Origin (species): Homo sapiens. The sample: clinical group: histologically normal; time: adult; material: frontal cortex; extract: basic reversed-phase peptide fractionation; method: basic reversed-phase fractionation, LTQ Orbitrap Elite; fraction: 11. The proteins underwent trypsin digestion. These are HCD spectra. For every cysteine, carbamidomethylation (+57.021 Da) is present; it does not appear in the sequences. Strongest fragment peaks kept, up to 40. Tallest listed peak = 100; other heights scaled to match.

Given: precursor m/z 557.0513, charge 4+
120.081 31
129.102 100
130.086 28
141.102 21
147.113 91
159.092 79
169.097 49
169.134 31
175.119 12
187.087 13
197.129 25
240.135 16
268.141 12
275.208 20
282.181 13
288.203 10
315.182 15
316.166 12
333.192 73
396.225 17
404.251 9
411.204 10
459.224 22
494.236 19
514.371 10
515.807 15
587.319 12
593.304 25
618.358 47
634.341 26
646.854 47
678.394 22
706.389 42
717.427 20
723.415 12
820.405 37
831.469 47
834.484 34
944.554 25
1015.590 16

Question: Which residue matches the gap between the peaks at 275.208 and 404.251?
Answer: Gap of 129.043 observed, consistent with residue mass 129.043 for glutamate (E).

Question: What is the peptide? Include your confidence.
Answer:
1. [Gln->pyro-Glu]-QRPEVIKPVFDLGETEEKK (prob. 0.99)

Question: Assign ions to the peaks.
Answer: 120.081 (immonium F); 129.102 (y1-H2O+); 130.086 (y1-NH3+); 147.113 (y1+); 268.141 (b2+); 275.208 (y2+); 404.251 (y3+); 459.224 (internal PVFD); 494.236 (b4+); 515.807 (b9++); 593.304 (b5+); 634.341 (y5+); 646.854 (b11++); 678.394 (a6+); 706.389 (b6+); 820.405 (y7+); 834.484 (b7+)

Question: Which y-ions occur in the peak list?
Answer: y1, y2, y3, y5 and y7.

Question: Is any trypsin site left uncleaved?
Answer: 1 (after K18).

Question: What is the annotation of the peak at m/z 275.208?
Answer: m/z 275.208: y2+, the last 2 residues (KK), charge 1+.

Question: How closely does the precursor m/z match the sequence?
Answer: From the calculated m/z, 557.0508, an error of +1.0 ppm follows.